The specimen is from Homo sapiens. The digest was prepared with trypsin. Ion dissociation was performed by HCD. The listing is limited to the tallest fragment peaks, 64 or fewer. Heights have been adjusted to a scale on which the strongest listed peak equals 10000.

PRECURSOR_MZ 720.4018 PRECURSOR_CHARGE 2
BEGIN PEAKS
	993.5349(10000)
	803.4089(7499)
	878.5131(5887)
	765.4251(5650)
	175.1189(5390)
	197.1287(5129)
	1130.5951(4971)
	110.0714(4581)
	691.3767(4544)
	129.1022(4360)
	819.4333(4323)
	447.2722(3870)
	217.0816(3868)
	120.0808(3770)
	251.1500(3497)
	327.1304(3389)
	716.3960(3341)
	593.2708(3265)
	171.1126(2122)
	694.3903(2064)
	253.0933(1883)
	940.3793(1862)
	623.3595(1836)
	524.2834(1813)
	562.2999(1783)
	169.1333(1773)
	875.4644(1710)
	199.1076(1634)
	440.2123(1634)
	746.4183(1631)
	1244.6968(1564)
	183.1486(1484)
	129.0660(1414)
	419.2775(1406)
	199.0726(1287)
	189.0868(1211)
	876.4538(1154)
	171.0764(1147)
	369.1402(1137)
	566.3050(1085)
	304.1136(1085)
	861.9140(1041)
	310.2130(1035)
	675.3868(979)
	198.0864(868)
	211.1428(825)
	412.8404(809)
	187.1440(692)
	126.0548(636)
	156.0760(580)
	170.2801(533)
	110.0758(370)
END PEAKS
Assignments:
mz,ion
110.07,Imm-H
169.13,a2
171.11,int(AV)
175.12,y1
183.15,int(PI-CO)
197.13,b2
211.14,int(PI)
251.15,int(IH)
253.09,int(HD)
310.21,b3
419.28,a4
447.27,b4
524.28,y4
562.30,b5
623.36,y5
675.39,b6
694.39,y6
746.42,b7
765.43,y7
878.51,y8
993.53,y9
1130.60,y10
Matches:
1) VPIHDIAAVSYVR: firm, 99%
PTMs: none
Molecular formula: C66H106N18O18
Calculated mass: 1438.7932 Da
Precursor mass error: -2.9 ppm
Share of listed intensity explained: 53%
Precursor neutral mass: 1438.789 Da